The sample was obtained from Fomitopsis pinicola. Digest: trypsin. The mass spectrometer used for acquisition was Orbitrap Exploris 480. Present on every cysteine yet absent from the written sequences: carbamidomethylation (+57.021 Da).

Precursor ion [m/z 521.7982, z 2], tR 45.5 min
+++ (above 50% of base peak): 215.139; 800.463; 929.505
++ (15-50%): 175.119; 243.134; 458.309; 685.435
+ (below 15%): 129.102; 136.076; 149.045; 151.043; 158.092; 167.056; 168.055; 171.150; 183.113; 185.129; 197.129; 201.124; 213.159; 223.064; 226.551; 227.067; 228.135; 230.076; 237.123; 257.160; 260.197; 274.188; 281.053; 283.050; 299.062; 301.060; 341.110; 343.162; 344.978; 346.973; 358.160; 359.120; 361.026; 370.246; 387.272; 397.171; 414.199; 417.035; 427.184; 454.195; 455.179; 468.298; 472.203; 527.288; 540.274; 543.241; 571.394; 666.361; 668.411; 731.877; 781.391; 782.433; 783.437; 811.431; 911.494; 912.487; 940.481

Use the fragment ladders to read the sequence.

Precursor (2+) at m/z 521.7982: neutral mass 1041.582 Da.

y-ion series, C-terminus onward, starting at 19.018 (water plus a proton):
y1 175.119: +156.101 = R
y2 274.188: +99.069 = V
y3 387.272: +113.084 = L/I
y4 458.309: +71.037 = A
y5 571.394: +113.085 = L/I
y6 685.435: +114.041 = N
y7 800.463: +115.028 = D
y8 929.505: +129.042 = E
Delta mass, final y ion to intact peptide (MH+): 113.08 = L/I

b series | from N-terminus | start H+ (1.007):
b2 243.134: +242.127 = a gap (could be E + L/I, or K + N, in either order)
b3 358.160: +115.026 = D
b4 472.203: +114.043 = N

Sequence matched: IEDNLAIVR (theoretical mass 1041.582 Da). The ladders do not distinguish L from I.

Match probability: 99%
Peak identities: 158.092 (y1-NH3), 175.119 (y1), 185.129 (int(LA)), 213.159 (int(IV)), 215.139 (a2), 228.135 (int(NL)), 230.076 (int(DN)), 243.134 (b2), 257.160 (y2-NH3), 274.188 (y2), 341.110 (int(EDN-H2O)), 343.162 (int(DNL)), 358.160 (b3), 359.120 (int(EDN)), 370.246 (y3-NH3), 387.272 (y3), 414.199 (int(DNLA)), 454.195 (b4-H2O), 455.179 (b4-NH3), 458.309 (y4), 472.203 (b4), 571.394 (y5), 668.411 (y6-NH3), 685.435 (y6), 783.437 (y7-NH3), 800.463 (y7), 911.494 (y8-H2O), 912.487 (y8-NH3), 929.505 (y8)